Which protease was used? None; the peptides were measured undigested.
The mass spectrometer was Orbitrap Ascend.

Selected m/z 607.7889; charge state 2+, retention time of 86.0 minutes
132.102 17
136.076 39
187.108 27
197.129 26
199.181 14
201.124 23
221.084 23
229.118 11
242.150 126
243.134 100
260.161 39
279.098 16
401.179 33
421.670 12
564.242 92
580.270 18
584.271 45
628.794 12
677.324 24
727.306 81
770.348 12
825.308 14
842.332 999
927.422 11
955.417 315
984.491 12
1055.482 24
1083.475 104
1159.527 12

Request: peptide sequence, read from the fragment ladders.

Precursor neutral mass is 1213.563 Da (m/z 607.7889, charge state 2+).

Reading the b ions from the N-terminus, with a proton (1.007) as the start:
b ion 401.179: +400.172 = unidentified residues
b ion 564.242: +163.063 = Y
b ion 727.306: +163.064 = Y
b ion 842.332: +115.026 = D
b ion 955.417: +113.085 = L/I
b ion 1083.475: +128.058 = Q
From the final b ion to the whole peptide (MH+ minus water): 113.08 = L/I

What the steps support is (400.172 Da)YYDLQL; they leave the rest open. L = Leu or Ile.

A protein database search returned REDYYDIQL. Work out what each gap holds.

RED weighs 400.171, for the gap of 400.172.
Whole peptide: calculated 1213.562 Da, measured 1213.563.

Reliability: 0.99
Matched peaks: y1 (132.102), immonium Y (136.076), int DI-CO (201.124), int DI (229.118), y2-H2O (242.150), y2-NH3 (243.134), y2 (260.161), int DY (279.098), b3 (401.179), b6 2+ (421.670), b4 (564.242), b5 (727.306), b6-NH3 (825.308), b6 (842.332), a7 (927.422), b7 (955.417), a8 (1055.482), b8 (1083.475)